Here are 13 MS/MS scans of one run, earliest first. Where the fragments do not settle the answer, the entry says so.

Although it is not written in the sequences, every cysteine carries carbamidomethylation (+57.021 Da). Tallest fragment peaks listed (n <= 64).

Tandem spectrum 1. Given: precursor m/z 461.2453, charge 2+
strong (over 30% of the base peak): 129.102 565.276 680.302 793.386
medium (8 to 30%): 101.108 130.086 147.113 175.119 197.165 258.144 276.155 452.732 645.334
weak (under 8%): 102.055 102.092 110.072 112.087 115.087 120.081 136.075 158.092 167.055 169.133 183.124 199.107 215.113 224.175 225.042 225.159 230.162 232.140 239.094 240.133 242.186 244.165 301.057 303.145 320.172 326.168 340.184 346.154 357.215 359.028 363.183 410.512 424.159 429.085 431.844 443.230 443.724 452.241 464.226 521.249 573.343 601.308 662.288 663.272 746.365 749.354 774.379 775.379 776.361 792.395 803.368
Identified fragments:
- 175.119: y1
- 232.140: y2
- 363.183: y3
- 464.226: y4
- 565.276: y5
- 680.302: y6
- 793.386: y7
- 242.186: b2
- 357.215: b3
- 158.092: y1-17
- 215.113: y2-17
- 346.154: y3-17
- 662.288: y6-18
- 663.272: y6-17
- 775.379: y7-18
- 776.361: y7-17
- 224.175: b2-18
- 225.159: b2-17
- 340.184: b3-17
- 101.108: a1
- 452.241: prec-18^2
- 452.732: prec-17^2
- 112.087: imm(R-17)
Peptide matches:
  KLDTTMGR 65%
  KIDTTMGR 30%

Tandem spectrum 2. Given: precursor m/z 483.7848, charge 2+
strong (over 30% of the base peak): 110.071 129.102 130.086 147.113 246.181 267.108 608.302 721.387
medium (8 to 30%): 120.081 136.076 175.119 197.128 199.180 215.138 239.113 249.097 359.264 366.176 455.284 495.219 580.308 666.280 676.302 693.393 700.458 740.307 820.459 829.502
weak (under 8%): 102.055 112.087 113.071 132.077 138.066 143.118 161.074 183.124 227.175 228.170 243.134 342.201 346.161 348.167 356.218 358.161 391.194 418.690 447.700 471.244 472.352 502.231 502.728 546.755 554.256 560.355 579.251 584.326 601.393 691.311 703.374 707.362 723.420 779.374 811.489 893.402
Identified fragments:
- 147.113: y1
- 246.181: y2
- 359.264: y3
- 472.352: y4
- 601.393: y5
- 700.458: y6
- 829.502: y7
- 267.108: b2
- 366.176: b3
- 495.219: b4
- 608.302: b5
- 721.387: b6
- 820.459: b7
- 129.102: y1-18
- 130.086: y1-17
- 228.170: y2-18
- 811.489: y7-18
- 249.097: b2-18
- 348.167: b3-18
- 703.374: b6-18
- 239.113: a2
- 580.308: a5
- 693.393: a6
- 199.180: internal LL-28
- 215.138: internal EL-28
- 227.175: internal LL
- 243.134: internal EL
- 342.201: internal VEL
- 356.218: internal ELL
- 358.161: internal EVE
- 455.284: internal VELL
- 471.244: internal EVEL
- 102.055: imm(E)
- 110.071: imm(H)
Peptide matches:
  HEVELLVK 99%
Intensity explained: 79% | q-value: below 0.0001 | Source protein: non-specific serine/threonine protein kinase (AXG93_2752s1760, A0A176VUW8)

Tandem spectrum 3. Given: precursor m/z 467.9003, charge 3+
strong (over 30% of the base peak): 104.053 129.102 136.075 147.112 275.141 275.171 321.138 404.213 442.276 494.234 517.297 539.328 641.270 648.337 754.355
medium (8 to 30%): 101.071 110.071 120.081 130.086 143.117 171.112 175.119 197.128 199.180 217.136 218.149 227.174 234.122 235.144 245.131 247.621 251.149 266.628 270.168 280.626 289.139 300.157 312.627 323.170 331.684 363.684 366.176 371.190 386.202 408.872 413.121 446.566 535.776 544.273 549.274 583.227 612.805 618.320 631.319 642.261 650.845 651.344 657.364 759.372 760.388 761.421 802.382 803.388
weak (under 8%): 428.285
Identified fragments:
- 147.112: y1
- 218.149: y2
- 275.171: y3
- 404.213: y4
- 517.297: y5
- 648.337: y6
- 761.421: y7
- 251.149: b2
- 366.176: b3
- 494.234: b4
- 247.621: b4^2
- 641.270: b5
- 321.138: b5^2
- 754.355: b6
- 129.102: y1-18
- 130.086: y1-17
- 386.202: y4-18
- 312.627: b5-17^2
- 446.566: prec-64^3
- 217.136: internal IM-28
- 245.131: internal IM
- 300.157: internal LEG
- 371.190: internal LEGA
- 101.071: imm(Q)
- 104.053: imm(M)
- 110.071: imm(H)
Peptide matches:
  IHDQM[Oxidation]IMLEGAK 99%
Intensity explained: 59% | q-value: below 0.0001 | Source protein: Uncharacterized protein (AXG93_763s1000, A0A176WPL4)

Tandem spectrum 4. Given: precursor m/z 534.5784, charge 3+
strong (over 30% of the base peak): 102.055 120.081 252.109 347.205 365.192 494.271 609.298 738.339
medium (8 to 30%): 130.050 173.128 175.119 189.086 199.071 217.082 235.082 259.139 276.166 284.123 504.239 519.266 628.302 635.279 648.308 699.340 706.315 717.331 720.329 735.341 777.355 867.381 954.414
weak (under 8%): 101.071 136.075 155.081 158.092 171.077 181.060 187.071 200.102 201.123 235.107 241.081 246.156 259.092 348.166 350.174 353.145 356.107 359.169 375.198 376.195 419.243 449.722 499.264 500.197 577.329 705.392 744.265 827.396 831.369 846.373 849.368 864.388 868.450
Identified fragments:
- 175.119: y1
- 276.166: y2
- 347.205: y3
- 494.271: y4
- 609.298: y5
- 738.339: y6
- 867.381: y7
- 954.414: y8
- 252.109: b2
- 365.192: b3
- 519.266: b5
- 648.308: b6
- 735.341: b7
- 864.388: b8
- 158.092: y1-17
- 259.139: y2-17
- 720.329: y6-18
- 849.368: y7-18
- 235.082: b2-17
- 348.166: b3-17
- 717.331: b7-18
- 359.169: b7-18^2
- 846.373: b8-18
- 155.081: internal PG
- 187.071: internal GE
- 189.086: internal ES-28
- 199.071: internal ES-18
- 217.082: internal ES
- 241.081: internal EE-18
- 259.092: internal EE
- 284.123: internal PGE
- 500.197: internal PGESE
- 102.055: imm(E)
- 120.081: imm(F)
Peptide matches:
  NHLPGESEEDFATR 99%
Intensity explained: 77% | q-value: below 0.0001
Further peaks fit a co-eluting peptide: ARAEAEAQAAMEEAR [z=3] - y2 246.156, y3 375.198, b5 499.264, y4 504.239, b6 628.302, y5 635.279, b7 699.340, y6 706.315, y7 777.355, b8 827.396

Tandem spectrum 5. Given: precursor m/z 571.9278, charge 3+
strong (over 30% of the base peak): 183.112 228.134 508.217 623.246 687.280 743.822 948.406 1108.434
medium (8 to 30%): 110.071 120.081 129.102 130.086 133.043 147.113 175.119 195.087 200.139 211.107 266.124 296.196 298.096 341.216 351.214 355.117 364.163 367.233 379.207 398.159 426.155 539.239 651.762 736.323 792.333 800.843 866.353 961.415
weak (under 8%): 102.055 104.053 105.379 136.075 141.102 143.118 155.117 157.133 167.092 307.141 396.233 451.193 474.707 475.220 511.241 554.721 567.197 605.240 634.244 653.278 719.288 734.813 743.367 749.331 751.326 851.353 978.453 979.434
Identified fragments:
- 147.113: y1
- 307.141: y2
- 364.163: y3
- 451.193: y4
- 508.217: y5
- 623.246: y6
- 736.323: y7
- 851.353: y8
- 948.406: y9
- 474.707: y9^2
- 1108.434: y10
- 554.721: y10^2
- 651.762: y12^2
- 687.280: y13^2
- 743.822: y14^2
- 800.843: y15^2
- 228.134: b2
- 341.216: b3
- 129.102: y1-18
- 130.086: y1-17
- 734.813: y14-18^2
- 792.333: y15-17^2
- 211.107: b2-17
- 749.331: b7-17
- 961.415: b9-17
- 200.139: a2
- 167.092: internal GH-28
- 195.087: internal GH
- 266.124: internal AGH
- 298.096: internal HC
- 355.117: internal GHC
- 379.207: internal LAGH
- 426.155: internal AGHC
- 110.071: imm(H)
- 133.043: imm(C(cam))
Peptide matches:
  LNLAGHCPDIDGSGCK 99%
Intensity explained: 76% | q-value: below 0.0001

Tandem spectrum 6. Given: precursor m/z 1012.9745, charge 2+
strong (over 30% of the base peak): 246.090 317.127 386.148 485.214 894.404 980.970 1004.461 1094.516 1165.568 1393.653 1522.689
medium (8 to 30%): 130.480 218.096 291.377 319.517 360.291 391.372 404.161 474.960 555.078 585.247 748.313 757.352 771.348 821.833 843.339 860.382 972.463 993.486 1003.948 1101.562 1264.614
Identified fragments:
- 757.352: y6
- 894.404: y7
- 993.486: y8
- 1094.516: y9
- 1165.568: y10
- 1264.614: y11
- 1393.653: y12
- 246.090: b2
- 317.127: b3
- 404.161: b4
- 860.382: b8
- 1101.562: y10-64
- 386.148: b4-18
- 485.214: b5-18
- 843.339: b8-17
- 218.096: a2
- 980.970: prec-64^2
- 1004.461: prec-17^2
Peptide matches:
  NMASVEEVATVHNM[Oxidation]SYVK 99%
Intensity explained: 74% | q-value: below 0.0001

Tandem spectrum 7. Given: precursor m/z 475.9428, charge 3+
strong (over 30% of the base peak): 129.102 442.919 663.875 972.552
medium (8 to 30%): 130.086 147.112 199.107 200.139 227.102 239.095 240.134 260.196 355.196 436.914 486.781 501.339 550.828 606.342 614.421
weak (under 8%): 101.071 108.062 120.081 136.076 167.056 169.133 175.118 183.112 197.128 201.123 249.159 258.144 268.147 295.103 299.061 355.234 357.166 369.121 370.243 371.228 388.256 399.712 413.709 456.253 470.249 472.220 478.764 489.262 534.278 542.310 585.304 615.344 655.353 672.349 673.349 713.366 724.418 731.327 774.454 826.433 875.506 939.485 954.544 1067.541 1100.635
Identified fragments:
- 147.112: y1
- 260.196: y2
- 388.256: y3
- 501.339: y4
- 614.421: y5
- 774.454: y6
- 875.506: y7
- 972.552: y8
- 486.781: y8^2
- 550.828: y9^2
- 615.344: y10^2
- 663.875: y11^2
- 442.919: y11^3
- 197.128: b2
- 129.102: y1-18
- 130.086: y1-17
- 370.243: y3-18
- 371.228: y3-17
- 954.544: y8-18
- 542.310: y9-17^2
- 606.342: y10-18^2
- 169.133: a2
- 355.196: internal PEK
- 355.234: internal LLQ
- 472.220: internal PTCL
- 585.304: internal PTCLL
- 713.366: internal PTCLLQ
- 101.071: imm(Q)
Peptide matches:
  VPEKPTCLLQLK 99%
Intensity explained: 67% | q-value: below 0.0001

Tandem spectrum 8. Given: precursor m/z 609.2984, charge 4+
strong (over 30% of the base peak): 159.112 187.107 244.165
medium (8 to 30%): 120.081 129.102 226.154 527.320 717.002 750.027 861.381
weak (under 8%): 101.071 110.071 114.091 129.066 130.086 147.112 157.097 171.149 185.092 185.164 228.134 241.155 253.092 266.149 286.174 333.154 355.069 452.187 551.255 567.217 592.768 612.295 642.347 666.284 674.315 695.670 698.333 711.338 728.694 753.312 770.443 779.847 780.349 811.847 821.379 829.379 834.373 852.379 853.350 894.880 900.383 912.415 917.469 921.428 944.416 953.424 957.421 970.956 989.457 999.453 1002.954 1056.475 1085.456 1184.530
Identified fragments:
- 147.112: y1
- 244.165: y2
- 527.320: y5
- 642.347: y6
- 770.443: y7
- 917.469: y8
- 612.295: y16^3
- 674.315: y18^3
- 717.002: y20^3
- 750.027: y21^3
- 187.107: b2
- 286.174: b3
- 852.379: b9
- 1002.954: b19^2
- 129.102: y1-18
- 130.086: y1-17
- 226.154: y2-18
- 834.373: b9-18
- 159.112: a2
- 129.066: internal GA
- 157.097: internal VG
- 185.092: internal PS
- 228.134: internal VGA
- 253.092: internal DH
- 333.154: internal FGQ
- 101.071: imm(Q)
- 110.071: imm(H)
- 120.081: imm(F)
Peptide matches:
  SVVGAADHDSVFGQFM[Oxidation]KDPSVPK 99%
Intensity explained: 77% | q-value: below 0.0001

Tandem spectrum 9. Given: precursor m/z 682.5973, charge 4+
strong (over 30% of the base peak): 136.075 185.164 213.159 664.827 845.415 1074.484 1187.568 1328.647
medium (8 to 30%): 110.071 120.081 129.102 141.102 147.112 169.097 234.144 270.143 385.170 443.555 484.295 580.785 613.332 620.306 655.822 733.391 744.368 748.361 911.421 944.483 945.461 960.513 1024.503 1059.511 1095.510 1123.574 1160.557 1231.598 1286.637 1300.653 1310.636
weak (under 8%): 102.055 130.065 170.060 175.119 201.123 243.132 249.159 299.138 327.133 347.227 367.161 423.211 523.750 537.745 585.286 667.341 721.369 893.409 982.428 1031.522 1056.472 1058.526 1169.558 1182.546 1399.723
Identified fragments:
- 147.112: y1
- 234.144: y2
- 347.227: y3
- 613.332: y5
- 744.368: y6
- 845.415: y7
- 423.211: y7^2
- 944.483: y8
- 1059.511: y9
- 1160.557: y10
- 580.785: y10^2
- 1231.598: y11
- 1328.647: y12
- 664.827: y12^2
- 443.555: y12^3
- 721.369: y13^2
- 213.159: b2
- 667.341: b6
- 960.513: b9
- 1123.574: b10
- 1286.637: b11
- 1399.723: b12
- 129.102: y1-18
- 1310.636: y12-18
- 655.822: y12-18^2
- 185.164: a2
- 141.102: internal PA-28
- 169.097: internal PA
- 201.123: internal VT
- 243.132: internal LE
- 270.143: internal PAT
- 299.138: internal YY-28
- 327.133: internal YY
- 385.170: internal PATD
- 585.286: internal PATDVT
- 620.306: internal PPVYY
- 733.391: internal PPVYYI
- 102.055: imm(E)
- 110.071: imm(H)
- 136.075: imm(Y)
Peptide matches:
  VLETSHPPVYYIPATDVTMEHLSK 99%
Intensity explained: 77% | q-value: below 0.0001 | Source protein: DUF427 domain-containing protein (MARPO_0028s0011, A0A2R6X9C6)

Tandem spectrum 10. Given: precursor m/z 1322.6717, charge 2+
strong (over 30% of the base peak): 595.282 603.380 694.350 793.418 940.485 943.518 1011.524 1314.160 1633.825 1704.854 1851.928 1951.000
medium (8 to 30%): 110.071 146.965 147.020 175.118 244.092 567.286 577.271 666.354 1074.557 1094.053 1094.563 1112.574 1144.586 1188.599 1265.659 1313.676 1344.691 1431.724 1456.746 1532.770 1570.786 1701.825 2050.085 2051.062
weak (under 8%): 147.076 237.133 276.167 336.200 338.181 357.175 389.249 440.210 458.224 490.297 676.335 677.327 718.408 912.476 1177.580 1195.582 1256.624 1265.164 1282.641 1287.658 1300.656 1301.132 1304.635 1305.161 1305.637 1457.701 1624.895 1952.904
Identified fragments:
- 175.118: y1
- 276.167: y2
- 389.249: y3
- 490.297: y4
- 603.380: y5
- 718.408: y6
- 943.518: y9
- 1074.557: y10
- 1188.599: y11
- 1287.658: y12
- 1344.691: y13
- 1431.724: y14
- 1532.770: y15
- 1633.825: y16
- 1704.854: y17
- 1851.928: y18
- 1951.000: y19
- 1094.053: y21^2
- 1144.586: y22^2
- 1265.164: y24^2
- 244.092: b2
- 357.175: b3
- 458.224: b4
- 595.282: b5
- 694.350: b6
- 793.418: b7
- 940.485: b8
- 1011.524: b9
- 1112.574: b10
- 1300.656: b12
- 1456.746: b14
- 1570.786: b15
- 1701.825: b16
- 440.210: b4-18
- 577.271: b5-18
- 676.335: b6-18
- 677.327: b6-17
- 1094.563: b10-18
- 1282.641: b12-18
- 567.286: a5
- 666.354: a6
- 1313.676: prec-18^2
- 1314.160: prec-17^2
- 237.133: internal HV
- 336.200: internal HVV
- 338.181: internal THV
- 110.071: imm(H)
- 1265.659: y24^2 M+1
Peptide matches:
  DQITHVVFATTSGVNMPGADLTLTR 99%
Intensity explained: 89% | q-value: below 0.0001

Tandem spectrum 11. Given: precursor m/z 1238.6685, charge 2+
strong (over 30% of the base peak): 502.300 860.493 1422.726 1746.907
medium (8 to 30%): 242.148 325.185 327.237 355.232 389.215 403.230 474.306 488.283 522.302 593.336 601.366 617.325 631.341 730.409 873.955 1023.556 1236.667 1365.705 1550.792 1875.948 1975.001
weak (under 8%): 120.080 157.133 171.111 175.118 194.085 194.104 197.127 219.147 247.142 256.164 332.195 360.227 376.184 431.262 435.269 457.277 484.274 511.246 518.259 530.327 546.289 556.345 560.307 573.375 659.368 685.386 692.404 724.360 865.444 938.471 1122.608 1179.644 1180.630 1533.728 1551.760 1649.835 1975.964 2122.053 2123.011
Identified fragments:
- 175.118: y1
- 435.269: y3
- 522.302: y4
- 593.336: y5
- 692.404: y6
- 860.493: y8
- 1023.556: y9
- 1179.644: y11
- 1236.667: y12
- 1365.705: y13
- 1422.726: y14
- 1550.792: y15
- 1746.907: y17
- 873.955: y17^2
- 1875.948: y18
- 938.471: y18^2
- 1975.001: y19
- 171.111: b2
- 242.148: b3
- 355.232: b4
- 502.300: b5
- 601.366: b6
- 730.409: b7
- 865.444: y17-17^2
- 327.237: a4
- 474.306: a5
- 573.375: a6
- 197.127: internal PV
- 219.147: internal FV-28
- 247.142: internal FV
- 256.164: internal AAI
- 325.185: internal PVQ
- 332.195: internal AIF
- 360.227: internal IFV
- 376.184: internal FVE
- 403.230: internal AAIF
- 431.262: internal AIFV
- 511.246: internal PVQGE
- 120.080: imm(F)
Peptide matches:
  VAAIFVEPVQGEGGVYPAVASFLR 99%
Intensity explained: 78% | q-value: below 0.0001 | Source protein: Uncharacterized protein (AXG93_1962s1670, A0A176WDP0)

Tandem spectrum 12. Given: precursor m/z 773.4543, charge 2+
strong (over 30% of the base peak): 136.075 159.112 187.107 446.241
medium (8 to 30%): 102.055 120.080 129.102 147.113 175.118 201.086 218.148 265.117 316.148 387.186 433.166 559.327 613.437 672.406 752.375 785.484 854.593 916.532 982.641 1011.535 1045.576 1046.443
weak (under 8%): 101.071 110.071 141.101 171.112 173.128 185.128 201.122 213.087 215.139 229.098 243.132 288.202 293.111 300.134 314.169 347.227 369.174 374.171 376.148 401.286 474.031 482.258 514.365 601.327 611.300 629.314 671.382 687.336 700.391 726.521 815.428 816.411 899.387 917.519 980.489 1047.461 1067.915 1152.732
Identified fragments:
- 175.118: y1
- 288.202: y2
- 401.286: y3
- 514.365: y4
- 613.437: y5
- 726.521: y6
- 854.593: y7
- 982.641: y8
- 1152.732: y10
- 213.087: b2-18
- 376.148: b3-18
- 433.166: b4-18
- 102.055: a1
- 101.071: imm(Q)
- 136.075: imm(Y)
Peptide matches:
  ETYGLQQIVLLLR 99%
Intensity explained: 23% | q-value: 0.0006

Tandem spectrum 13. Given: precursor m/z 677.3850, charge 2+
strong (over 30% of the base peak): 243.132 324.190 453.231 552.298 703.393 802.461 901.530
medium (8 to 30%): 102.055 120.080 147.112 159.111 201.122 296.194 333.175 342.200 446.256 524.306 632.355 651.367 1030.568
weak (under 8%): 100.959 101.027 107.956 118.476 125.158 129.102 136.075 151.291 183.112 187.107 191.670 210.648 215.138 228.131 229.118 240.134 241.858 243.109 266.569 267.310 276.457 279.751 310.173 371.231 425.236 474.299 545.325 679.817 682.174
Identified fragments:
- 147.112: y1
- 333.175: y3
- 446.256: y4
- 545.325: y5
- 632.355: y6
- 703.393: y7
- 802.461: y8
- 901.530: y9
- 1030.568: y10
- 324.190: b3
- 453.231: b4
- 552.298: b5
- 651.367: b6
- 129.102: y1-18
- 183.112: a2
- 296.194: a3
- 425.236: a4
- 524.306: a5
- 159.111: internal SV-28
- 187.107: internal SV
- 201.122: internal EV-28
- 215.138: internal LE-28
- 229.118: internal EV
- 243.132: internal LE
- 342.200: internal VLE
- 102.055: imm(E)
Peptide matches:
  [Gln->pyro-Glu]-QVLEVVASVLGEK 99%
Intensity explained: 88% | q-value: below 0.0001

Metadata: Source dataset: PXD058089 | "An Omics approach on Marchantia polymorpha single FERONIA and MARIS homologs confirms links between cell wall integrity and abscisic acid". The sample originates from Marchantia polymorpha. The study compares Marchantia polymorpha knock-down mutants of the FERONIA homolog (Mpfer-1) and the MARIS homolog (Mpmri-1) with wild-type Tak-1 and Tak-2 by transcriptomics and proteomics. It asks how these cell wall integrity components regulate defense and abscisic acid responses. Recorded for this sample: run type: fraction series; material: thallus with rhizoids; pooled conditions: Tak-1, Tak-2, Mpfer-1, Mpmri-1; extract: strong cation exchange fractionation; fraction: SCX fraction 8. Cleavage enzyme: trypsin. The mass spectrometer used was Q Exactive Plus, with HCD as the fragmentation method.